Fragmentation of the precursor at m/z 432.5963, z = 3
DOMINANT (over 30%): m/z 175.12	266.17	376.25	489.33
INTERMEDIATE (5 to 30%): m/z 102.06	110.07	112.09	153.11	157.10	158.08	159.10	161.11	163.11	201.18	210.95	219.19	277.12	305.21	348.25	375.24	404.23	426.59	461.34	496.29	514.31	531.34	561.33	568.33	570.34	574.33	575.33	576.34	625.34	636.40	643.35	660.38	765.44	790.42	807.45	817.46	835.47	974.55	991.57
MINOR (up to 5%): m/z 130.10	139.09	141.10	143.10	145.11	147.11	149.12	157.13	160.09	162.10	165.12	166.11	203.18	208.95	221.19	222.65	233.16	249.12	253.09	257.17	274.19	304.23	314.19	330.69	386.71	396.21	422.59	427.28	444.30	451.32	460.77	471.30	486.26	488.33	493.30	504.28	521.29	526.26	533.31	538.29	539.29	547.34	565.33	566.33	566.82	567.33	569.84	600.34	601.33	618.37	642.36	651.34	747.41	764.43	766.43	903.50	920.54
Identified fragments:
Imm-E: 102.06
Imm-R-17: 112.09
y2^2: 166.11
y1: 175.12
y3^2: 222.65
int. FE-28: 249.12
y4-18^2: 257.17
y4^2: 266.17
int. FE: 277.12
y2-17: 314.19
y5^2: 330.69
a1: 348.25
b1: 376.25
y6^2: 404.23
precursor-18^3: 426.59
y3-17: 427.28
y3: 444.30
y7^2: 460.77
a2: 461.34
b2: 489.33
y4-17: 514.31
y4: 531.34
b7^2: 561.33
b3: 636.40
y5-18: 642.36
y5-17: 643.35
y5: 660.38
b4: 765.44
y6-17: 790.42
y6: 807.45
y7-17: 903.50
y7: 920.54
What it could be:
  (+304.21)-AIFESLRR 99%
Mods: an iTRAQ 8-plex tag on the N-terminus | Formula: C51[13C]7H98N17[15N]O15 | Monoisotopic mass: 1294.7664 Da | Error: +0.5 ppm | Matched intensity: 57% | Bonds covered: 7 of 7 | Protein: Aminotransferase class I/classII large domain-containing protein (PHATRDRAFT_34010, B7FUH0) | Residues: 360-367 | Protein's organism: Phaeodactylum tricornutum | Order not shown by the fragments: none

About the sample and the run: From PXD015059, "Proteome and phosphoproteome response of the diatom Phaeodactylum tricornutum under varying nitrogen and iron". Sample species: Phaeodactylum tricornutum. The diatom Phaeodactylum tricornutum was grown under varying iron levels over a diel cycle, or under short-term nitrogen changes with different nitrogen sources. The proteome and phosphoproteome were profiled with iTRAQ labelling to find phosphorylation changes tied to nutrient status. Sample details: material: cells. Proteolysis was carried out with trypsin. The instrument used was LTQ Orbitrap Velos.